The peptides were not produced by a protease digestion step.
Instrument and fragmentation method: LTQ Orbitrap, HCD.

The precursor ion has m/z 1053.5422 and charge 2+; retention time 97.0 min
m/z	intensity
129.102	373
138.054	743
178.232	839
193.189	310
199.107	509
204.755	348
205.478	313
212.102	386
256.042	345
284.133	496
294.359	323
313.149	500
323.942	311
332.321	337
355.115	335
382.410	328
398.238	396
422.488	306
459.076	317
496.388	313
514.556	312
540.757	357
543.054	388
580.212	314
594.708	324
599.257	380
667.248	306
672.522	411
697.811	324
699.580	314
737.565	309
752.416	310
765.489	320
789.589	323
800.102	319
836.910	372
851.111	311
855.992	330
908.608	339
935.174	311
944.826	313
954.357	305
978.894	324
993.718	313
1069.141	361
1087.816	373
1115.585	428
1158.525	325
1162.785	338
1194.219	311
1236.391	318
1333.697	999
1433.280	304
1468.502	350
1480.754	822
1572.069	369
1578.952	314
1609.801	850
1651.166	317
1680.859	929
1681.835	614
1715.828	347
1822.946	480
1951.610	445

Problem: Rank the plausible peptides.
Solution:
1) TPNLAEFAFSLYRQLAHQ 99%

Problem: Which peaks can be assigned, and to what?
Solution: 284.133 is y_2, 752.416 is y_6, 1115.585 is y_9, 1333.697 is y_11, 1480.754 is y_12, 1609.801 is y_13, 1680.859 is y_14, 199.107 is b_2, 313.149 is b_3, 1822.946 is b_16

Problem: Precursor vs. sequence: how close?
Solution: Error in ppm: +0.2 (calculated m/z 1053.5420).

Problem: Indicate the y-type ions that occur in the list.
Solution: y2, y6, y9, y11, y12, y13 and y14.

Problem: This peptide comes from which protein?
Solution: Alpha-1-antitrypsin (SERPINA1, P01009), residues 51 to 68.